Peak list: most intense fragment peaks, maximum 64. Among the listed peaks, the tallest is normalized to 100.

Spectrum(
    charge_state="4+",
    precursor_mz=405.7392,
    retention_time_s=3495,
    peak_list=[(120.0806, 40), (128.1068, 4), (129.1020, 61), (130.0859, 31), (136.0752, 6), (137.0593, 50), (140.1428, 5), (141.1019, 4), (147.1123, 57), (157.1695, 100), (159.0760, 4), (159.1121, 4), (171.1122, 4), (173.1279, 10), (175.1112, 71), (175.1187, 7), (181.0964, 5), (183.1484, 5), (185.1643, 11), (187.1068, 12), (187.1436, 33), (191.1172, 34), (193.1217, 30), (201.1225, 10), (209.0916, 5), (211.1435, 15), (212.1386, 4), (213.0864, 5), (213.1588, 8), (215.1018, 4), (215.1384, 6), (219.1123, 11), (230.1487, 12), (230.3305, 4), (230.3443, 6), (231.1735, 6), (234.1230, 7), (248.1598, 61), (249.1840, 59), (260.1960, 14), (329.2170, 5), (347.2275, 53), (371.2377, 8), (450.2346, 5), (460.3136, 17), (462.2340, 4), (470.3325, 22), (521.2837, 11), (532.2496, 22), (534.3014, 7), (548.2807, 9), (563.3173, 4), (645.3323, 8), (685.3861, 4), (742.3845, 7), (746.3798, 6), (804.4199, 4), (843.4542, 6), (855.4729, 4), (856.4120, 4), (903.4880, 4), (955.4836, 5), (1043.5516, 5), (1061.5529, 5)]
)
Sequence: AFKDKVDVASVIVTK
Chance of being right: 99%
Runners-up: -
Modifications: none; Molecular formula: C74H126N18O22; Precursor error: -1.1 ppm; Intensity explained: 38%; Bond coverage: 9 of 14; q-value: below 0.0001
Peak identities: 129.1020 y1-18 | 248.1598 y2 | 147.1123 y1 | 347.2275 y3 | 120.0806 Imm-F | 191.1172 a2 | 130.0859 y1-17 | 460.3136 y4 | 230.1487 y2-18 | 219.1123 b2 | 329.2170 y3-18 | 1043.5516 b10-18 | 1061.5529 b10 | 804.4199 b7 | 903.4880 b8 | 462.2340 b4

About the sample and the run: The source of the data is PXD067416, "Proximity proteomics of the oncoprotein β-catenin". Sample source (organism): Homo sapiens. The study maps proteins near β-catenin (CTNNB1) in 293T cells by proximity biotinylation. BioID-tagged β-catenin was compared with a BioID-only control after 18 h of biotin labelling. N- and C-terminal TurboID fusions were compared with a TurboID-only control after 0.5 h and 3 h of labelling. Sample details: strain: HEK293T; material: cells, streptavidin pull-down of biotinylated proteins; treatment: biotin; dose: 500 µM biotin; time: 3 h biotin labelling; medium: DMEM with 10% fetal bovine serum. The enzyme used for digestion was trypsin. For these measurements the instrument was LTQ Orbitrap Velos and fragmentation was done by HCD.